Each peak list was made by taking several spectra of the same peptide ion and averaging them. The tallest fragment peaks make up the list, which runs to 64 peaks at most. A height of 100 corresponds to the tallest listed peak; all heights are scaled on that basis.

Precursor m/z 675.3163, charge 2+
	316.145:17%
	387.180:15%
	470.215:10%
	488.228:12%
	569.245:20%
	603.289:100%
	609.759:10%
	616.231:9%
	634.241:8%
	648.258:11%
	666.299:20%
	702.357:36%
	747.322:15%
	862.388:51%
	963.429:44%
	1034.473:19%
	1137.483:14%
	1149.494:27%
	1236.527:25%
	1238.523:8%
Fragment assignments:
  603.289 y5
  702.357 y6
  862.388 y7
  963.429 y8
  1034.473 y9
  1149.494 y10
  1236.527 y11
  316.145 b3
  387.180 b4
  488.228 b5
  648.258 b6
  747.322 b7
  609.759 y11-H2O++
  470.215 b5-H2O
  666.299 precursor-H2O++
Ranking:
- ISDATC(+57.02)VPEETK: confident, 99%
Theoretical neutral mass: 1348.6180 Da | Cleavages seen: 7 of 11 | Order not shown by the fragments: P8-K12

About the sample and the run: The material is from Zea mays. Peptides were fragmented with CID.